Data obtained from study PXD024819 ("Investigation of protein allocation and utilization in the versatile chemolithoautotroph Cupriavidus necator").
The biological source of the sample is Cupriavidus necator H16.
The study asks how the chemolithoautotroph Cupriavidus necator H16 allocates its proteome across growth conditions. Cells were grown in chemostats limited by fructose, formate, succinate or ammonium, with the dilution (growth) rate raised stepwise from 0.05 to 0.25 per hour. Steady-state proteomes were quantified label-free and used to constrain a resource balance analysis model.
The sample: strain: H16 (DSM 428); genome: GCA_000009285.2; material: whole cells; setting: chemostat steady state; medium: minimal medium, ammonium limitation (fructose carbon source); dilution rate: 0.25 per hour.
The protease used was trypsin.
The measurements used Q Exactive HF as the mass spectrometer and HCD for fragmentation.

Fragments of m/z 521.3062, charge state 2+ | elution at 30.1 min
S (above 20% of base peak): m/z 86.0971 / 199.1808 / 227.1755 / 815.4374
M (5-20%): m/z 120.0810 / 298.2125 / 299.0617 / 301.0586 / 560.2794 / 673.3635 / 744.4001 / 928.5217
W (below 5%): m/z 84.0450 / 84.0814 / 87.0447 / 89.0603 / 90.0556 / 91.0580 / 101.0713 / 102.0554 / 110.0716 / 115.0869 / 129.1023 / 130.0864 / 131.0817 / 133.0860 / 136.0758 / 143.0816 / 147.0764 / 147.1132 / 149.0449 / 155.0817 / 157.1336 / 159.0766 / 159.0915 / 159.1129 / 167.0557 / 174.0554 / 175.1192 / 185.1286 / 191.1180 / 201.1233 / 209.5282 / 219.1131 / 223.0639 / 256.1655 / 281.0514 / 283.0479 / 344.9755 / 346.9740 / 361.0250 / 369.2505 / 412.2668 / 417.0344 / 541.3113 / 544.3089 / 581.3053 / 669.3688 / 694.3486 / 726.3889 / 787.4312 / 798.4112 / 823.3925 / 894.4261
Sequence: IIAALREQGA (99%)
PTMs: none | Theoretical neutral mass: 1040.5978 Da | Error: +0.0 ppm | Species: Cupriavidus necator | Neutral mass: 1040.598 Da | Order not shown by the fragments: R6-Q8
Labelled peaks: 84.0450: imm(E-18); 86.0971: imm(L/I); 90.0556: y1; 101.0713: imm(Q); 102.0554: imm(E); 115.0869: internal AA-28; 143.0816: internal AA; 147.0764: y2; 157.1336: internal IA-28; 185.1286: internal IA; 199.1808: a2; 227.1755: b2; 256.1655: internal IAA; 298.2125: b3; 369.2505: b4; 412.2668: internal AALR; 560.2794: y5; 673.3635: y6; 726.3889: y7-18; 744.4001: y7; 798.4112: y8-17; 815.4374: y8; 928.5217: y9